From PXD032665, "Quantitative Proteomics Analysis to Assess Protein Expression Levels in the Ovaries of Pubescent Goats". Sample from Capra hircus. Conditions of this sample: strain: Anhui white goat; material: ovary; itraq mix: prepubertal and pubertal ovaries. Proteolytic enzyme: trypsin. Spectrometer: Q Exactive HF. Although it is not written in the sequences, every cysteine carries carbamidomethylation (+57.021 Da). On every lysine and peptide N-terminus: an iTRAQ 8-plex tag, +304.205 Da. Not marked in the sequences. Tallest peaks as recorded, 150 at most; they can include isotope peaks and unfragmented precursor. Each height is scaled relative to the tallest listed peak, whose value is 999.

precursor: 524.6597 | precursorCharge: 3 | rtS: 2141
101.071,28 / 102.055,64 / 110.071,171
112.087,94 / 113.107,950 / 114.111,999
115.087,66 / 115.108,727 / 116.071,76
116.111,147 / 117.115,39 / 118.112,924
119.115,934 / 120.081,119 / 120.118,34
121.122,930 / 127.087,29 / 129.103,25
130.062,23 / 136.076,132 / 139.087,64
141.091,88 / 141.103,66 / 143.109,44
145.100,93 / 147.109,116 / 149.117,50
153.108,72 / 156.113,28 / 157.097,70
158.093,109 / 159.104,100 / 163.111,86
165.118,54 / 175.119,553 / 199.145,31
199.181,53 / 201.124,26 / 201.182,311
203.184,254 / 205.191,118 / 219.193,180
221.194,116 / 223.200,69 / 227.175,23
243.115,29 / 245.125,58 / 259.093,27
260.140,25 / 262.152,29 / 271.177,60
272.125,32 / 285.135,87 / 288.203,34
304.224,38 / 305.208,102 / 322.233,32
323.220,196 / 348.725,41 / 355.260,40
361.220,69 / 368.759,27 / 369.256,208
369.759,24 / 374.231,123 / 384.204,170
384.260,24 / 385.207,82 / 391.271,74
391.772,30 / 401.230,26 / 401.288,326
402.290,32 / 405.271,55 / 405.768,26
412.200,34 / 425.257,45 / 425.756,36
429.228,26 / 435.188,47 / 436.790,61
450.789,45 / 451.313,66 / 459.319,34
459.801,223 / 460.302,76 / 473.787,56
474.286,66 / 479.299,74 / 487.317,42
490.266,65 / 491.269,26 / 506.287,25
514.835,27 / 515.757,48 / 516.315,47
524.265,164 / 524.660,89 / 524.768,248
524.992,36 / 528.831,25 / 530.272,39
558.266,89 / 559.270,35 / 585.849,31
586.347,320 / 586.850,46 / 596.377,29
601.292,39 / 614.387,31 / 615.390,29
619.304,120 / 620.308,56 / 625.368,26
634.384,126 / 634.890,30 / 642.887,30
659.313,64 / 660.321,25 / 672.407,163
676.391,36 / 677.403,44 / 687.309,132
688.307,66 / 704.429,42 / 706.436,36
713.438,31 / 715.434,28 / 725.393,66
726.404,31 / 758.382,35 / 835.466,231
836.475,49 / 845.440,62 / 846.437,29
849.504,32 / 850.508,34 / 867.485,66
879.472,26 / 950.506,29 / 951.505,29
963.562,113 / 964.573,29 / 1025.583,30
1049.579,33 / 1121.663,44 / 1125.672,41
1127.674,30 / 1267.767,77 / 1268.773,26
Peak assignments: 112.087 (imm(R-NH3)), 113.107 (tag reporter), 114.111 (tag reporter), 115.108 (tag reporter), 116.111 (tag reporter), 117.115 (tag reporter), 118.112 (tag reporter), 119.115 (tag reporter), 120.118 (tag reporter), 121.122 (tag reporter), 136.076 (imm(Y)), 158.093 (y1-NH3+), 175.119 (y1+), 271.177 (y2-NH3+), 272.125 (int(GVD)), 288.203 (y2+), 369.256 (b1++), 369.759 (b1++ isotope), 384.260 (y3-NH3+), 385.207 (int(GVDL)), 401.288 (y3+), 402.290 (y3+ isotope), 435.188 (int(YGVD)), 450.789 (b2++), 479.299 (b3++), 516.315 (y4+), 524.660 (prec+++), 524.992 (prec+++ isotope), 528.831 (b4++), 586.347 (b5++), 586.850 (b5++ isotope), 634.384 (b6-NH3++), 634.890 (b6-NH3++ isotope), 642.887 (b6++), 672.407 (y6+), 835.466 (y7+), 836.475 (y7+ isotope), 1267.767 (b6-NH3+), 1268.773 (b6-NH3+ isotope)
Candidates: {"KYGVDLIR": "99%"}
Modified residues: only the fixed ones | Formula: C58[13C]14H122N18[15N]2O18 | Intensity explained: 55% | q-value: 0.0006 | Measured neutral mass: 1570.957 Da | Stretches of unproven order: none